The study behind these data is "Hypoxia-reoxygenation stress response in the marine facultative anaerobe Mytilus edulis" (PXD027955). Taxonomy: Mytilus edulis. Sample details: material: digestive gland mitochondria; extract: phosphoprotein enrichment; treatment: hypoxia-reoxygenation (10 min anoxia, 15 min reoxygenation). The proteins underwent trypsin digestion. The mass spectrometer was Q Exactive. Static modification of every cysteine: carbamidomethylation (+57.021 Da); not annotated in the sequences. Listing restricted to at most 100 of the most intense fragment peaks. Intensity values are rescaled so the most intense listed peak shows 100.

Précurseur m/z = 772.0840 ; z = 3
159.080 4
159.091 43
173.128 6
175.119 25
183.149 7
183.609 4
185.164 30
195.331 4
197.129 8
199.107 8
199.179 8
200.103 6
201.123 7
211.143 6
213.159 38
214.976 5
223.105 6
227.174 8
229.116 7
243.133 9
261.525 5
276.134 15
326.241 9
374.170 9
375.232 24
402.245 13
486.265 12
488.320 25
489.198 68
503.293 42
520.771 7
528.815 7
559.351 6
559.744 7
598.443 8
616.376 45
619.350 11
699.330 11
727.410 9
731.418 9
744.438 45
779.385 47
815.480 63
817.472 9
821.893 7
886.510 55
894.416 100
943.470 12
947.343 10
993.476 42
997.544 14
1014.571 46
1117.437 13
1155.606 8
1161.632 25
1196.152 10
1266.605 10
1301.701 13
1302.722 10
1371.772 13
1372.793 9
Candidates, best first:
- VLLEPEFDPLFQAAQLTLNR, probability 99%
Mods: none; Formula: C107H168N26O31; Calculated mass: 2313.2369 Da; Precursor error: -2.9 ppm; Bond coverage: 12 of 19; Neutral mass: 2313.230 Da; Residues whose order the peaks leave open: V1-L2, E4-D8, P9-L10, L18-N19
Labelled peaks: 489.198 PEFD internal | 815.480 y7+ | 886.510 y8+ | 1014.571 y9+ | 616.376 y5+ | 744.438 y6+ | 503.293 y4+ | 213.159 b2+ | 185.164 a2+ | 1161.632 y10+ | 175.119 y1+ | 276.134 FQ internal | 997.544 y9-NH3+ | 402.245 y3+ | 1371.772 y12+ | 486.265 y4-NH3+ | 943.470 b8+ | 699.330 PEFDPL internal | 727.410 y6-NH3+ | 374.170 PEF internal | 326.241 b3+ | 243.133 LE internal | 199.179 LL-CO internal | 227.174 LL internal | 183.149 PL-CO internal | 200.103 QA internal | 211.143 PL internal